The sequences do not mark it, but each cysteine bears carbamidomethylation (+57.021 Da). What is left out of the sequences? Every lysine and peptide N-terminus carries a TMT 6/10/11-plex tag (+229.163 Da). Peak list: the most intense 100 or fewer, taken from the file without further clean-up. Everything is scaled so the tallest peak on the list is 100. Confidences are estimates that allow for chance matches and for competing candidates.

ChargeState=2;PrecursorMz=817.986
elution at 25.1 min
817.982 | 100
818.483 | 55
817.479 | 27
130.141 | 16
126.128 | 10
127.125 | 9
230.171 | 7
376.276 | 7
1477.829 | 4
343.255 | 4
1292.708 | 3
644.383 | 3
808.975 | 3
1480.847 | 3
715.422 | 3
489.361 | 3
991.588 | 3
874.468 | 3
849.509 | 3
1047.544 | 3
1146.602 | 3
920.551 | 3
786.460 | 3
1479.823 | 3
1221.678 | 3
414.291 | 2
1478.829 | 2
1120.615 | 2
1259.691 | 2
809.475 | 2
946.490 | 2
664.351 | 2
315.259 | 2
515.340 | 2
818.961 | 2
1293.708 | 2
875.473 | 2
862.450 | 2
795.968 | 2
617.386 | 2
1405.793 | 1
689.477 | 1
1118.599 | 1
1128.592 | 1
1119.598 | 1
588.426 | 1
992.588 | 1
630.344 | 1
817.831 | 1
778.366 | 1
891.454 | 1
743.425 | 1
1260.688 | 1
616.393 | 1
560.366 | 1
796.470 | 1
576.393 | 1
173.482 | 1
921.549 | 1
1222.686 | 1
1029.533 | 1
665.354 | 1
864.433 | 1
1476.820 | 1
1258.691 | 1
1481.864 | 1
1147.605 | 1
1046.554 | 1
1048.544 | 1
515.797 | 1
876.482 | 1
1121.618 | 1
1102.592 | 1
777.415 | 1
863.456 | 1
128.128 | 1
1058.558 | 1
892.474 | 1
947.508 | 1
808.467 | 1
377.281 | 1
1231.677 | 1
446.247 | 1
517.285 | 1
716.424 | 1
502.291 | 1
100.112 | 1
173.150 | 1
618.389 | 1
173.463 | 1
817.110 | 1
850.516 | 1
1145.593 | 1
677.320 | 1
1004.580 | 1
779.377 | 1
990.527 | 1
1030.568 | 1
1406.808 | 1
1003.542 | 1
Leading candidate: LATEAACTVLK
Confidence: secure
Modified residues: only the fixed ones; Theoretical neutral mass: 1633.9479 Da; Matched intensity: 76%; Bond coverage: 10 of 10; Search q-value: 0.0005; Taxon: Chlamydomonas reinhardtii; Precursor neutral mass: 1633.957 Da; Order taken from the database: none
Peaks accounted for: 817.982 parent²⁺, 818.483 parent²⁺ 13C, 130.141 tag reporter, 126.128 tag reporter, 127.125 tag reporter, 230.171 cleaved tag, 376.276 y1, 343.255 b1, 1292.708 y10, 644.383 b4, 808.975 parent-H2O²⁺, 715.422 b5, 489.361 y2, 991.588 y7, 849.509 y5, 1047.544 b8, 1146.602 b9, 920.551 y6, 786.460 b6, 1221.678 y9, 414.291 b2, 1120.615 y8, 1259.691 b10, 809.475 parent-H2O²⁺ 13C, 946.490 b7, 315.259 a1, 515.340 b3, 1293.708 y10 13C, 689.477 y4, 1128.592 b9-H2O, 588.426 y3, 992.588 y7 13C, 1260.688 b10 13C, 921.549 y6 13C, 1222.686 y9 13C, 1029.533 b8-H2O, 1147.605 b9 13C, 1048.544 b8 13C, 1121.618 y8 13C, 128.128 tag reporter, 377.281 y1 13C, 716.424 b5 13C, 850.516 y5 13C

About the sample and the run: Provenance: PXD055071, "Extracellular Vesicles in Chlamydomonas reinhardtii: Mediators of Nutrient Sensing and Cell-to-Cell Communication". Sample from Chlamydomonas reinhardtii. Recorded for this sample: material: extracellular vesicles from culture medium. Protease used: trypsin. These are HCD spectra acquired on Orbitrap Fusion.